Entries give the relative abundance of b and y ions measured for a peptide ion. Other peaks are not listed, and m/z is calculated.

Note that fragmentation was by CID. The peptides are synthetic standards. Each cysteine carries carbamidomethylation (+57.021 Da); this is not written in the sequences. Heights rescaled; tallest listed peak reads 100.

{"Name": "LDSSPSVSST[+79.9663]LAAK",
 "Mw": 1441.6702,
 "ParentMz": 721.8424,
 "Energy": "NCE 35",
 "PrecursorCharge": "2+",
 "data": [[218.150,3,"y2"],[229.118,8,"b2"],[289.187,7,"y3"],[316.150,3,"b3"],[402.271,7,"y4"],[403.182,9,"b4"],[472.228,5,"y9++"],[500.235,2,"b5"],[520.755,46,"y10++"],[564.271,11,"y11++"],[583.285,4,"y5"],[587.267,3,"b6"],[607.787,20,"y12++"],[665.300,5,"y13++"],[670.317,13,"y6"],[686.336,22,"b7"],[757.349,67,"y7"],[773.368,3,"b8"],[856.418,10,"y8"],[860.400,1,"b9"],[943.450,11,"y9"],[1040.502,100,"y10"],[1041.414,29,"b10"],[1127.534,9,"y11"],[1154.498,3,"b11"],[1214.566,10,"y12"],[1225.535,4,"b12"],[1296.572,3,"b13"]]}

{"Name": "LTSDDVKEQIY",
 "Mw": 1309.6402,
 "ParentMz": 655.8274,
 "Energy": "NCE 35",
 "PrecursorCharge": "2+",
 "data": [[215.139,13,"b2"],[295.165,21,"y2"],[417.198,13,"b4"],[423.224,3,"y3"],[444.719,3,"b8++"],[505.245,1,"y8++"],[508.748,50,"b9++"],[532.225,17,"b5"],[548.761,9,"y9++"],[552.266,29,"y4"],[565.290,99,"b10++"],[599.285,11,"y10++"],[631.293,100,"b6"],[680.361,43,"y5"],[759.388,8,"b7"],[779.430,18,"y6"],[888.431,9,"b8"],[894.457,13,"y7"],[1009.484,8,"y8"],[1016.490,76,"b9"],[1096.516,58,"y9"],[1129.573,38,"b10"],[1197.563,4,"y10"]]}

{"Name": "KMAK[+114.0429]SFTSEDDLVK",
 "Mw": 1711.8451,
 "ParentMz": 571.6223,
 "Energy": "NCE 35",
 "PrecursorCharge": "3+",
 "data": [[246.181,3,"y2"],[260.143,8,"b2"],[287.163,3,"b4++"],[330.679,3,"b5++"],[331.180,18,"b3"],[359.265,9,"y3"],[403.201,14,"y7++"],[404.213,27,"b6++"],[453.724,29,"y8++"],[454.737,32,"b7++"],[474.292,9,"y4"],[498.253,14,"b8++"],[527.259,17,"y9++"],[562.774,19,"b9++"],[589.319,24,"y5"],[620.287,5,"b10++"],[660.350,16,"b5"],[677.801,7,"b11++"],[691.844,9,"y11++"],[718.362,51,"y6"],[727.362,17,"y12++"],[734.343,14,"b12++"],[783.877,42,"b13++"],[792.882,29,"y13++"],[805.394,100,"y7"],[807.418,33,"b6"],[906.441,64,"y8"],[908.466,11,"b7"],[995.498,2,"b8"],[1053.510,3,"y9"],[1140.542,4,"y10"]]}

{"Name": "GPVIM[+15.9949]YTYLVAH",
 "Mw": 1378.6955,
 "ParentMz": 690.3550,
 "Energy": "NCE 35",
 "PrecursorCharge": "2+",
 "data": [[227.114,3,"y2"],[254.150,4,"b3"],[326.182,3,"y3"],[367.234,3,"b4"],[439.266,4,"y4"],[507.242,1,"y8++"],[514.269,20,"b5"],[563.784,10,"y9++"],[602.330,10,"y5"],[613.318,3,"y10++"],[661.844,100,"y11++"],[677.333,2,"b6"],[703.377,6,"y6"],[778.380,2,"b7"],[866.441,19,"y7"],[941.444,3,"b8"],[1013.476,24,"y8"],[1054.528,3,"b9"],[1126.560,15,"y9"],[1153.596,5,"b10"],[1224.633,3,"b11"],[1225.629,4,"y10"]]}

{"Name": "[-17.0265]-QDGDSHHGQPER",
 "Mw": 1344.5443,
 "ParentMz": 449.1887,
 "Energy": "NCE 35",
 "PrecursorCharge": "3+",
 "data": [[175.119,15,"y1"],[201.111,14,"y3++"],[227.066,15,"b2"],[265.140,2,"y4++"],[284.088,9,"b3"],[304.162,7,"y2"],[312.106,2,"b6++"],[362.180,45,"y6++"],[380.636,21,"b7++"],[399.115,20,"b4"],[401.214,100,"y3"],[409.147,11,"b8++"],[430.710,86,"y7++"],[473.176,56,"b9++"],[474.226,92,"y8++"],[486.147,16,"b5"],[521.702,1,"b10++"],[529.273,10,"y4"],[531.739,32,"y9++"],[560.250,22,"y10++"],[586.294,28,"y5"],[617.763,5,"y11++"],[623.206,8,"b6"],[723.353,12,"y6"],[760.265,6,"b7"],[817.286,4,"b8"],[945.345,2,"b9"]]}

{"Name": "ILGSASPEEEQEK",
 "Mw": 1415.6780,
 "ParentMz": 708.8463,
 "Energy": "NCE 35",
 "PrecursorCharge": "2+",
 "data": [[227.175,9,"b2"],[276.155,4,"y2"],[284.197,6,"b3"],[371.229,5,"b4"],[396.175,4,"y6++"],[404.214,3,"y3"],[442.266,14,"b5"],[444.701,6,"y7++"],[488.217,7,"y8++"],[523.735,4,"y9++"],[529.298,11,"b6"],[533.257,8,"y4"],[567.251,4,"y10++"],[595.762,38,"y11++"],[626.351,8,"b7"],[652.304,33,"y12++"],[662.299,14,"y5"],[755.393,3,"b8"],[791.342,4,"y6"],[884.436,6,"b9"],[888.395,100,"y7"],[975.427,68,"y8"],[1013.479,3,"b10"],[1046.464,24,"y9"],[1133.496,9,"y10"],[1141.537,3,"b11"],[1190.517,50,"y11"],[1270.580,5,"b12"]]}

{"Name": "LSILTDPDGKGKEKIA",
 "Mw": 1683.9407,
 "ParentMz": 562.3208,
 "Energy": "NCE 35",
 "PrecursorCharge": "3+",
 "data": [[201.123,6,"b2"],[314.207,10,"b3"],[415.758,15,"y8++"],[427.292,8,"b4"],[460.277,2,"y4"],[473.272,1,"y9++"],[520.785,2,"b10++"],[521.798,100,"y10++"],[528.339,6,"b5"],[579.312,15,"y11++"],[613.343,1,"b12++"],[629.836,91,"y12++"],[643.366,9,"b6"],[645.393,3,"y6"],[677.864,11,"b13++"],[686.378,95,"y13++"],[741.912,6,"b14++"],[742.920,86,"y14++"],[786.436,72,"y15++"],[798.454,9,"b15++"],[830.509,3,"y8"],[855.446,2,"b8"],[1042.589,3,"y10"]]}

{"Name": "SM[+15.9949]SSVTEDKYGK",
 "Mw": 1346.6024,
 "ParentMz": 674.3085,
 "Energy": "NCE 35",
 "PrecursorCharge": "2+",
 "data": [[235.075,14,"b2"],[322.107,10,"b3"],[367.198,24,"y3"],[409.139,10,"b4"],[495.293,38,"y4"],[508.207,5,"b5"],[557.275,38,"y10++"],[609.255,10,"b6"],[610.320,33,"y5"],[630.792,10,"y11++"],[739.362,24,"y6"],[840.410,100,"y7"],[853.324,19,"b8"],[939.478,33,"y8"],[981.419,10,"b9"],[1026.510,29,"y9"],[1113.542,76,"y10"],[1144.483,19,"b10"],[1201.504,19,"b11"]]}

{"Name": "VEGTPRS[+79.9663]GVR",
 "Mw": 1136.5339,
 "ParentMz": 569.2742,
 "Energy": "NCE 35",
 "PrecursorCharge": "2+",
 "data": [[175.119,10,"y1"],[229.118,7,"b2"],[274.187,4,"y2"],[286.140,4,"b3"],[320.674,2,"b6++"],[327.658,15,"y5++"],[331.209,37,"y3"],[376.184,21,"y6++"],[387.187,9,"b4"],[404.173,4,"b7++"],[426.708,14,"y7++"],[432.684,4,"b8++"],[455.219,80,"y8++"],[482.218,2,"b9++"],[498.207,30,"y4"],[519.740,100,"y9++"],[640.341,12,"b6"],[654.308,9,"y5"],[751.361,41,"y6"],[807.340,10,"b7"],[864.361,2,"b8"],[909.430,13,"y8"],[963.430,20,"b9"]]}

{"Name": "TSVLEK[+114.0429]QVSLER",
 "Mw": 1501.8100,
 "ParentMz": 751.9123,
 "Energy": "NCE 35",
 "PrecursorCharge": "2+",
 "data": [[288.155,7,"b3"],[304.162,14,"y2"],[366.206,2,"y6++"],[401.239,5,"b4"],[417.246,23,"y3"],[450.743,2,"b7++"],[487.275,11,"y7++"],[500.277,3,"b8++"],[504.278,100,"y4"],[530.282,6,"b5"],[543.793,5,"b9++"],[551.796,7,"y8++"],[600.335,5,"b10++"],[603.346,35,"y5"],[608.338,54,"y9++"],[657.872,43,"y10++"],[664.856,4,"b11++"],[701.388,12,"y11++"],[731.405,53,"y6"],[772.420,20,"b6"],[900.479,14,"b7"],[973.543,49,"y7"],[999.547,51,"b8"],[1086.579,16,"b9"],[1102.585,46,"y8"],[1199.663,14,"b10"],[1215.669,17,"y9"],[1314.738,2,"y10"],[1328.706,13,"b11"]]}

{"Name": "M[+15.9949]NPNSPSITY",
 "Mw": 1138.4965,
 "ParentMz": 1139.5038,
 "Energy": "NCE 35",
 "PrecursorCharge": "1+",
 "data": [[473.181,1,"b4"],[560.213,19,"b5"],[580.298,26,"y5"],[657.266,1,"b6"],[667.330,8,"y6"],[744.298,3,"b7"],[781.373,2,"y7"],[857.382,56,"b8"],[878.425,100,"y8"],[958.430,52,"b9"],[992.468,3,"y9"]]}

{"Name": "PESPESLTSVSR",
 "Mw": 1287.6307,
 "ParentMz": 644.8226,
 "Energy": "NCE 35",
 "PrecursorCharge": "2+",
 "data": [[227.103,29,"b2"],[262.151,7,"y2"],[314.135,41,"b3"],[361.219,4,"y3"],[411.187,1,"b4"],[448.251,15,"y4"],[488.259,12,"y9++"],[531.775,54,"y10++"],[540.230,8,"b5"],[549.299,43,"y5"],[596.296,1,"y11++"],[627.262,25,"b6"],[662.383,12,"y6"],[740.346,6,"b7"],[749.415,32,"y7"],[841.394,3,"b8"],[878.458,8,"y8"],[928.426,2,"b9"],[975.511,100,"y9"],[1027.494,2,"b10"],[1062.543,86,"y10"],[1114.526,10,"b11"],[1191.585,8,"y11"]]}

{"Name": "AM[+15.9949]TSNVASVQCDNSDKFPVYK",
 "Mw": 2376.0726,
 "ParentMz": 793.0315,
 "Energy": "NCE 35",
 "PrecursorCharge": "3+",
 "data": [[320.127,2,"b3"],[391.234,1,"y6++"],[506.297,4,"y4"],[521.202,2,"b5"],[549.285,4,"y9++"],[620.271,6,"b6"],[653.366,2,"y5"],[686.814,4,"y11++"],[691.308,2,"b7"],[750.843,10,"y12++"],[778.340,1,"b8"],[781.461,41,"y6"],[800.377,2,"y13++"],[843.893,25,"y14++"],[879.412,74,"y15++"],[928.946,19,"y16++"],[985.967,23,"y17++"],[1029.484,34,"y18++"],[1080.007,100,"y19++"],[1097.563,1,"y9"]]}

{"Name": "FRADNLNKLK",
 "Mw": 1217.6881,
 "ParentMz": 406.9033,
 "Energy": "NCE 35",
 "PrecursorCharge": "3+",
 "data": [[147.113,9,"y1"],[245.624,2,"b4++"],[251.671,5,"y4++"],[260.197,52,"y2"],[302.646,6,"b5++"],[304.177,4,"b2"],[308.213,6,"y5++"],[359.188,72,"b6++"],[365.235,7,"y6++"],[375.214,6,"b3"],[388.292,100,"y3"],[416.209,4,"b7++"],[422.748,5,"y7++"],[458.267,8,"y8++"],[480.257,53,"b8++"],[490.241,28,"b4"],[502.335,63,"y4"],[536.799,15,"b9++"],[604.284,17,"b5"],[615.419,3,"y5"],[717.368,13,"b6"],[831.411,1,"b7"]]}